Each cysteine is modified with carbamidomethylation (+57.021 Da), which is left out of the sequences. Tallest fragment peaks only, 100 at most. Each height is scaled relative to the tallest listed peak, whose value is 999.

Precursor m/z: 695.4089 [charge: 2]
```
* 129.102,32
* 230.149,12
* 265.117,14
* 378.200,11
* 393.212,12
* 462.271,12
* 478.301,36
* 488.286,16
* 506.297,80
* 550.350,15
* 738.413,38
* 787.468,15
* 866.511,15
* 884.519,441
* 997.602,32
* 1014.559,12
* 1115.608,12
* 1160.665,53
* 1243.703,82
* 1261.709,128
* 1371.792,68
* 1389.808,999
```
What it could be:
#1 KTYIPPKGETKK [99%]
Modified residues: none
Calculated mass: 1388.8028 Da
Precursor error: +0.4 ppm
Residues the ladder does not order: P6-E9
Annotation: p at 1389.81, y8 at 884.52, y11 at 1261.71, b11 at 1243.70, b4 at 506.30, y10 at 1160.67, a4 at 478.30, y1-H2O at 129.10, y9 at 997.60, b4-H2O at 488.29, y7 at 787.47, y8-H2O at 866.51, int TY at 265.12, b2 at 230.15, b10 at 1115.61, b3 at 393.21, b9 at 1014.56, int TYI at 378.20

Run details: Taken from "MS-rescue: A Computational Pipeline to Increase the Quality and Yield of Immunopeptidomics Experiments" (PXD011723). Species: Homo sapiens. Sample conditions: strain: Jurkat; material: cells; health: T-cell acute lymphoblastic leukemia; treatment: lysis with sodium deoxycholate; dose: 0.25% (w/v); extract: HLA class I immunoprecipitation (W6/32); fraction: pooled even fractions. Keep in mind that nobody digested this sample with a protease before measuring it. Instrument = Orbitrap Fusion Lumos.